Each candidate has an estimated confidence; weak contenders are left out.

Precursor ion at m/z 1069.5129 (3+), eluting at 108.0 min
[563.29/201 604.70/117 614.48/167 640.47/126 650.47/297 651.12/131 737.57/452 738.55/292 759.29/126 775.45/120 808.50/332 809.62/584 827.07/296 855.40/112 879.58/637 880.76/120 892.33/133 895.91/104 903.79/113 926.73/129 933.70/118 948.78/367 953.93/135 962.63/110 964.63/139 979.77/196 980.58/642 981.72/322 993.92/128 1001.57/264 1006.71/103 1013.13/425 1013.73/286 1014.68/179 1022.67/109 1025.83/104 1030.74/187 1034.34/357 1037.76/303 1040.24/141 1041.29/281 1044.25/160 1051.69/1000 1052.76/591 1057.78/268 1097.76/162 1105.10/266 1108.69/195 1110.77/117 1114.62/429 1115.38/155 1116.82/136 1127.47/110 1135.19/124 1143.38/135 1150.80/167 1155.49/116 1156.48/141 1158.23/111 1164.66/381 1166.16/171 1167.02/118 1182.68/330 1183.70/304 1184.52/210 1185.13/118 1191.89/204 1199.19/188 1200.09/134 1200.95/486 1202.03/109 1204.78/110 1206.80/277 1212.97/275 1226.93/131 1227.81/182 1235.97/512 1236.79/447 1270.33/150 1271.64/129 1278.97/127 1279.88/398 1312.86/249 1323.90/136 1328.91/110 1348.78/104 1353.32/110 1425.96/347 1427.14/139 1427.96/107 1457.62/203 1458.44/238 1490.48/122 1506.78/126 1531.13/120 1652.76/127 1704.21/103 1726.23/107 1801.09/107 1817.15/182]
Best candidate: DIKEKLC[Carbamidomethyl]YVALD[Carbamidomethyl]FENEMATAASSSSLEK, very weak; DIK[Carbamidomethyl]EKLC[Carbamidomethyl]YVALDFENEMATAASSSSLEK, very weak; DIKEK[Carbamidomethyl]LC[Carbamidomethyl]YVALDFENEMATAASSSSLEK, very weak; DIKE[Carbamidomethyl]KLC[Carbamidomethyl]YVALDFENEMATAASSSSLEK, very weak
Precursor neutral mass: 3205.517 Da
Explained peaks (first sequence): 1051.69 y(11)+ | 980.58 y(10)+ | 879.58 y(9)+ | 1052.76 y(11)+ 13C | 1235.97 b(21)++ | 737.57 y(7)+ | 1013.13 b(16)++ | 1164.66 b(19)++ | 948.78 b(15)++ | 1425.96 y(25)++ | 808.50 y(8)+ | 1182.68 y(12)+ | 981.72 y(10)+ 13C | 1183.70 y(12)+ 13C | 650.47 y(6)+ | 827.07 b(13)++ | 563.29 y(5)+ | 614.48 b(5)+ | 1270.33 b(22)-H2O++ | 993.92 y(26)+++ or y(18)++ | 1531.13 b(27)++ | 880.76 y(9)+ 13C | 962.63 y(10)-H2O+ | 1022.67 a(8)+

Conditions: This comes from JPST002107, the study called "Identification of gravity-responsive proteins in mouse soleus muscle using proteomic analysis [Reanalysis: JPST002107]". The sample is from Mus musculus. Sample conditions: strain: C57BL/6J; material: soleus muscle; treatment: hypergravity. Protease: trypsin. Mass spectrometer: LTQ Orbitrap Elite. Fragment tolerance: 0.5 m/z.